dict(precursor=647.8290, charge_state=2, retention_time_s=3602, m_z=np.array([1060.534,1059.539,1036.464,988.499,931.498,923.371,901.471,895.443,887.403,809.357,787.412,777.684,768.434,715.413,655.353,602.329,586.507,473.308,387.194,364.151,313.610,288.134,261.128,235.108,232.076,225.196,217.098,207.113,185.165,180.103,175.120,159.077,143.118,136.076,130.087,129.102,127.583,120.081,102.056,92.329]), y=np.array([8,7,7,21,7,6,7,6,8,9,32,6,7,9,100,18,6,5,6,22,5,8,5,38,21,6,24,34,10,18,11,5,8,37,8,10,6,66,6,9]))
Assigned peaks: 655.353 -> y6+; 235.108 -> b2+; 136.076 -> Y immonium; 207.113 -> a2+; 217.098 -> b2-H2O+; 364.151 -> b3+; 175.120 -> y1+; 1060.534 -> y9+; 768.434 -> y7+; 931.498 -> y8+; 102.056 -> E immonium; 159.077 -> int SA
Best match: YAEYLPPSAQR (prob. 90%)
Modified residues: none | Molecular formula: C59H87N15O18 | Intensity explained: 47% | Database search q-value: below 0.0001 | Source protein: DnaJ homolog subfamily C member 15 (Dnajc15, Q78YY6) | Taxon: Mus musculus | Order not shown by the fragments: Y1-A2, P6-Q10
Probably co-isolated: FSASGELGNGNIK, charge 2, m/z 647.33; its peaks: 602.329 -> y6+; 715.413 -> y7+; 901.471 -> y9+; 1059.539 -> y11+

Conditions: Organism: Mus musculus. Recorded for this sample: strain: A20; tumor type: B cell lymphoma; extract: membrane-enriched fraction. Protein cleavage by trypsin. Fragmentation was carried out by HCD, with Q Exactive as the instrument.